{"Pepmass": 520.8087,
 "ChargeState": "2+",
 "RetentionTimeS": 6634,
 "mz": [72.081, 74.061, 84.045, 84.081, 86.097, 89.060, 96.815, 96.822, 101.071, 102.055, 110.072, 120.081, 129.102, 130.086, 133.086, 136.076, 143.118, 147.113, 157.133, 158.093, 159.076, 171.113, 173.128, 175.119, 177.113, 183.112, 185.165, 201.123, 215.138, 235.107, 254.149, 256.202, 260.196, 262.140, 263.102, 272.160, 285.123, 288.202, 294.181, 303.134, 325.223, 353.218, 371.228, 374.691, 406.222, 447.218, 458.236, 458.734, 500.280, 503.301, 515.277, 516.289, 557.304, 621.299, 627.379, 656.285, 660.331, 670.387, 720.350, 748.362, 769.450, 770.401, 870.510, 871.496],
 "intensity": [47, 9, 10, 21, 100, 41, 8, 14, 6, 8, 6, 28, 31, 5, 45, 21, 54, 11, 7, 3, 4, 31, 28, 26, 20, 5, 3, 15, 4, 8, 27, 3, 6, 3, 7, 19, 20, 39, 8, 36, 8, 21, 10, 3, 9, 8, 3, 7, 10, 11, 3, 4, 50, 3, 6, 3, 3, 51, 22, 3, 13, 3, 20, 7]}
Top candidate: AVTVIGPDLR (99%)
Modifications: none | Elemental formula: C46H81N13O14 | Monoisotopic mass: 1039.6026 Da | Mass error: +0.2 ppm | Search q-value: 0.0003 | Residues whose order the peaks leave open: A1-V2, P7-D8
What each peak is:
86.097 → immonium L/I
143.118 → a2
670.387 → y6
557.304 → y5
72.081 → immonium V
288.202 → y2
171.113 → b2
173.128 → int VT-CO
254.149 → b3-H2O
175.119 → y1
353.218 → b4-H2O
870.510 → y8
272.160 → b3
201.123 → int VT
769.450 → y7
500.280 → y4
371.228 → b4
74.061 → immonium T
183.112 → int VT-H2O
158.093 → y1-NH3

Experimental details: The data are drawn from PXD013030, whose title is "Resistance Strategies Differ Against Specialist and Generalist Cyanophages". Conditions of this sample: organism: Synechococcus; treatment: cyanophage infection. Proteins were proteolysed with trypsin. Which instrument and fragmentation? Q Exactive and HCD.